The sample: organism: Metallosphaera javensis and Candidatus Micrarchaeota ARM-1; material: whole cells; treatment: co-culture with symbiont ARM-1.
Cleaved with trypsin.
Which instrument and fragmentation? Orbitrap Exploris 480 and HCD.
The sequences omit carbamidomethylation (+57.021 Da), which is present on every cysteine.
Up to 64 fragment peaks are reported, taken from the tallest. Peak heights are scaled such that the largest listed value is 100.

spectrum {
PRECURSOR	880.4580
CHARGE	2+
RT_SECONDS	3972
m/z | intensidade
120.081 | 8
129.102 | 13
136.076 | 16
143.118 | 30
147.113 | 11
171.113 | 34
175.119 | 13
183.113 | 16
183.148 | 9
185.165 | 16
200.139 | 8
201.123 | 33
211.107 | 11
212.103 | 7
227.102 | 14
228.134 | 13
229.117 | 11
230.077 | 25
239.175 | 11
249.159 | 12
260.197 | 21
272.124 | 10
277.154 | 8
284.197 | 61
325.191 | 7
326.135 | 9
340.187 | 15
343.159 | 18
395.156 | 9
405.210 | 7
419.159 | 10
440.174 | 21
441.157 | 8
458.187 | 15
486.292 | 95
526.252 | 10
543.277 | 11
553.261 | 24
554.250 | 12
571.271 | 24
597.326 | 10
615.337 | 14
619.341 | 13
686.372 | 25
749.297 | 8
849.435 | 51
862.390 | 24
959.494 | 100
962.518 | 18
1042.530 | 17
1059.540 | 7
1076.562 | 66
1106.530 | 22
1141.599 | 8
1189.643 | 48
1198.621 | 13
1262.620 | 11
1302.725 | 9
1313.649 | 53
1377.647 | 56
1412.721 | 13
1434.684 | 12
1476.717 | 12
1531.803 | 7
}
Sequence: EVNN(+0.98)LINIYAEPELK
Assignment confidence: toss-up
Also possible: EVN(+0.98)NLINIYAEPELK (toss-up)
Too few site-determining ions to place the modification firmly.
Neutral mass: 1758.901 Da
Matched peaks for the leading candidate: 147.113 is y1, 260.197 is y2, 486.292 is y4, 615.337 is y5, 686.372 is y6, 849.435 is y7, 962.518 is y8, 1076.562 is y9, 1189.643 is y10, 1302.725 is y11, 1531.803 is y13, 229.117 is b2, 343.159 is b3, 458.187 is b4, 571.271 is b5, 129.102 is y1-H2O, 597.326 is y5-H2O, 1059.540 is y9-NH3, 211.107 is b2-H2O, 326.135 is b3-NH3, 440.174 is b4-H2O, 441.157 is b4-NH3, 553.261 is b5-H2O, 554.250 is b5-NH3, 201.123 is a2, 543.277 is a5, 200.139 is internal IN-CO, 227.102 is internal EP, 228.134 is internal IN, 230.077 is internal NN(+0.98), 249.159 is internal IY-CO, 277.154 is internal IY, 340.187 is internal PEL, 136.076 is Y immonium